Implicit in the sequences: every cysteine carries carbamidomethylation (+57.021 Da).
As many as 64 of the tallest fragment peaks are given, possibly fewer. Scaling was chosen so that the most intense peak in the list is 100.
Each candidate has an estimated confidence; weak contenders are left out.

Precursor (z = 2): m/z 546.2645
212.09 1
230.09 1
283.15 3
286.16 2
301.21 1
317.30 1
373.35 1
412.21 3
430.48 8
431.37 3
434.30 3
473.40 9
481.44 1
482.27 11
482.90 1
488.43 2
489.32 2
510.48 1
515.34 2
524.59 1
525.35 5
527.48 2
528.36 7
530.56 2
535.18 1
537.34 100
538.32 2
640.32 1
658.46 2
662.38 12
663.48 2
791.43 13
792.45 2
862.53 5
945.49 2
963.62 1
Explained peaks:
y4: 434.30
y6 +ID: 662.38
y7 +E: 791.43
y8 +A: 862.53
y9++ +T: 482.27
b7: 658.46
y9-H2O++: 473.40
b4-H2O: 283.15
b5-H2O: 412.21
b6-H2O: 525.35
p-H2O++: 537.34
y6 13C: 663.48
y7 13C: 792.45
ID: GATAEIDSAEK
Match probability: 0.99
Modifications: none
Chemical formula: C44H74N12O20
Calculated monoisotopic mass: 1090.5142 Da
Precursor mass error: +0.2 ppm
Share of listed intensity explained: 78%
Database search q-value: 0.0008
Taxon: Bacillus subtilis
Precursor neutral mass: 1090.514 Da
Residues whose order the peaks leave open: G1-A2, I6-D7, S8-K11

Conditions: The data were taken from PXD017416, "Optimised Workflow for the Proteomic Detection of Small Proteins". Species of origin: Bacillus subtilis subsp. subtilis str. 168. Experimental condition: strain: 168 trp+; material: cells (intracellular proteins); extract: Lys-C digest; method: LTQ Orbitrap Elite, CID. MS2 fragmentation method: CID. MS2 resolution: low (0.5 m/z tolerance).